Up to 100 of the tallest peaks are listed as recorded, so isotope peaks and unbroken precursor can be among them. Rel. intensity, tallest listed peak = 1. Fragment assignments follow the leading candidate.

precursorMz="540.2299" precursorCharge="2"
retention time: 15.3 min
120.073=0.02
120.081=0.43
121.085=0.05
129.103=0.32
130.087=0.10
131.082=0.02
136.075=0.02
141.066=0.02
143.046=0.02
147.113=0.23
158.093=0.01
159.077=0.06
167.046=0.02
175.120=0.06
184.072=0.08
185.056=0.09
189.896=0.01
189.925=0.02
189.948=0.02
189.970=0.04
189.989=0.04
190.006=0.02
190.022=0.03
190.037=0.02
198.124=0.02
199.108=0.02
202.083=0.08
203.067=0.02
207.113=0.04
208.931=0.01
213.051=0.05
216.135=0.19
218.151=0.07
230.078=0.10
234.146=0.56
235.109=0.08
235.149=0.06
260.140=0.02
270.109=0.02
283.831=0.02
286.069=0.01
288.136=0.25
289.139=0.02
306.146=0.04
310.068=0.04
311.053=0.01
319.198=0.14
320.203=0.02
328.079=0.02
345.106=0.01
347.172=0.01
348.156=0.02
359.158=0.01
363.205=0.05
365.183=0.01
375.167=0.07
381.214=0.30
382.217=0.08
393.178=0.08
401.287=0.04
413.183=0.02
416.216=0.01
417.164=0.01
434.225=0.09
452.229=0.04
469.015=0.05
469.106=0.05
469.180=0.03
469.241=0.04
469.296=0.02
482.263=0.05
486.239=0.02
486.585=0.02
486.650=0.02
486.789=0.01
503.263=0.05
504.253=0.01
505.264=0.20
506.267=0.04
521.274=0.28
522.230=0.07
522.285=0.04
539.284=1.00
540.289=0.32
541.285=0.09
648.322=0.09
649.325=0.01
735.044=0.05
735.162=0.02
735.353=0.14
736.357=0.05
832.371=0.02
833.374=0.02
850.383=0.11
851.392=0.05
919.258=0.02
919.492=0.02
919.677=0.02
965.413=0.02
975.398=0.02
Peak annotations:
147.113  y1
218.151  y2
319.198  y3
434.225  y4
505.264  y5
648.322  y6
735.353  y7
850.383  y8
965.413  y9
230.078  b2
345.106  b3
129.103  y1-H2O
130.087  y1-NH3
416.216  y4-H2O
832.371  y8-H2O
213.051  b2-NH3
328.079  b3-NH3
202.083  a2
359.158  int. ADTA
417.164  int. DSE(+14.02)A
320.203  y3+i
506.267  y5+i
649.325  y6+i
736.357  y7+i
833.374  y8-H2O+i
851.392  y8+i
Possible sequences:
#1 NDDSE(+14.02)ADTAK (probable)
Molecular formula: C41H66N12O22
Theoretical neutral mass: 1078.4415 Da
Intensity explained: 27%
Bond coverage: 9 of 9
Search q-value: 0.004
Protein match: Telomere-associated protein RIF1 (RIF1, Q5UIP0)
Position in protein: 1949-1958
Protein's organism: Homo sapiens

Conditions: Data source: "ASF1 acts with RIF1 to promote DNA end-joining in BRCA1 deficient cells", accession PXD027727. Sample species: Homo sapiens. Sample details: strain: HEK293T; material: cells; genotype: SFB tag knock-in at endogenous RIF1 N-terminus; treatment: bait: SFB-RIF1; extract: chromatin fraction, tandem affinity purification. The enzyme used for digestion was trypsin. Peptides were fragmented with HCD and the spectra were recorded on Q Exactive HF.